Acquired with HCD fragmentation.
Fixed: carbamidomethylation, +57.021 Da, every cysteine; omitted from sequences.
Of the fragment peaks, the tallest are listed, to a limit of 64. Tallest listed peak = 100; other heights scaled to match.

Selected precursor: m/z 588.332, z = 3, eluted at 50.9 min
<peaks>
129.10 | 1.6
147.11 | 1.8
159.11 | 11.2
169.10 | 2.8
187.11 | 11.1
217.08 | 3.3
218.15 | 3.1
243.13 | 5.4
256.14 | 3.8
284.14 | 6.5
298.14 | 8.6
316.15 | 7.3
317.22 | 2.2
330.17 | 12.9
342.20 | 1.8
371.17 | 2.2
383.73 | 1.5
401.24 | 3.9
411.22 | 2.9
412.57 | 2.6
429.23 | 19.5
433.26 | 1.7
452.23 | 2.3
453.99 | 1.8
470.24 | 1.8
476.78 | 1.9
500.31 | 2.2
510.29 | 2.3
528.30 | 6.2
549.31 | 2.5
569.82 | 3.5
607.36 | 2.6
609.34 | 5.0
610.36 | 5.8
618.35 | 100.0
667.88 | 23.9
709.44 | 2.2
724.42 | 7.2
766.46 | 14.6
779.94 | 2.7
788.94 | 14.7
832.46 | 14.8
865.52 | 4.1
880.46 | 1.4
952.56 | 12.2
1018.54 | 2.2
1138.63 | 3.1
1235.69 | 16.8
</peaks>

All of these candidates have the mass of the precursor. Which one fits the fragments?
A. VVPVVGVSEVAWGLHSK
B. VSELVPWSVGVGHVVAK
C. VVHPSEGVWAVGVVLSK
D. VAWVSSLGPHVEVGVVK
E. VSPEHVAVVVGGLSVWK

Result: B, VSELVPWSVGVGHVVAK.

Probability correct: 0.99
Assigned peaks:
m/z 129.10: y1-H2O
m/z 147.11: y1
m/z 159.11: y3²⁺
m/z 169.10: b2-H2O
m/z 187.11: b2
m/z 217.08: internal-SE
m/z 218.15: y2
m/z 243.13: internal-EL
m/z 256.14: internal-PW-CO
m/z 284.14: internal-PW
m/z 298.14: b3-H2O
m/z 316.15: b3
m/z 317.22: y3
m/z 330.17: internal-SEL
m/z 342.20: internal-ELV
m/z 371.17: internal-PWS
m/z 383.73: y8²⁺
m/z 401.24: a4
m/z 411.22: b4-H2O
m/z 429.23: b4
m/z 433.26: y9²⁺
m/z 470.24: internal-VPWS
m/z 476.78: y10²⁺
m/z 500.31: a5
m/z 510.29: b5-H2O
m/z 528.30: b5
m/z 569.82: y11²⁺
m/z 609.34: y12-H2O²⁺
m/z 610.36: y6
m/z 618.35: y12²⁺
m/z 667.88: y13²⁺
m/z 709.44: y7
m/z 724.42: y14²⁺
m/z 766.46: y8
m/z 779.94: y15-H2O²⁺
m/z 788.94: y15²⁺
m/z 832.46: y16²⁺
m/z 865.52: y9
m/z 880.46: b8-H2O
m/z 952.56: y10
m/z 1138.63: y11
m/z 1235.69: y12